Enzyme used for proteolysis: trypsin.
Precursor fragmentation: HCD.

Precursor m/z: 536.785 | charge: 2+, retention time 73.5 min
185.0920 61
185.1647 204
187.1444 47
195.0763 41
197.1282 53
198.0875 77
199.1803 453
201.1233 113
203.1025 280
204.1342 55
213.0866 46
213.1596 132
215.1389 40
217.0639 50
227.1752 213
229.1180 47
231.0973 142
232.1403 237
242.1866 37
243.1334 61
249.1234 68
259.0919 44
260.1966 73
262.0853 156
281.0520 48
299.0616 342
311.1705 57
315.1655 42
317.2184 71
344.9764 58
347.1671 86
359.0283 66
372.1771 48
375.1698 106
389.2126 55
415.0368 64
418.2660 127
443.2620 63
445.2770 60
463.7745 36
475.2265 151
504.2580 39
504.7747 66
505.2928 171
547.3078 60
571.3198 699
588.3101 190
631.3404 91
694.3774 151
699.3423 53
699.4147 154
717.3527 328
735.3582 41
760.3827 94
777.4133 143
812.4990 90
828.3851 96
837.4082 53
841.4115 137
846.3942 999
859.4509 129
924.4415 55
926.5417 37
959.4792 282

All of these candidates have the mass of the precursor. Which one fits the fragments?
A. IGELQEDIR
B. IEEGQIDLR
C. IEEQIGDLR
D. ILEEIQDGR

Option D.

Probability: 99%
Labelled peaks:
* 199.18 = a2
* 227.18 = b2
* 232.14 = y2
* 347.17 = y3
* 372.18 = int(LEE)
* 475.23 = y4
* 588.31 = y5
* 699.34 = y6-18
* 717.35 = y6
* 828.39 = y7-18
* 846.39 = y7
* 959.48 = y8
Probably co-isolated: M(ox)NLKPLADR (2+, m/z 537.29): b2 262.09, b3 375.17, y5 571.32, y6 699.41, y7 812.50, y8 926.54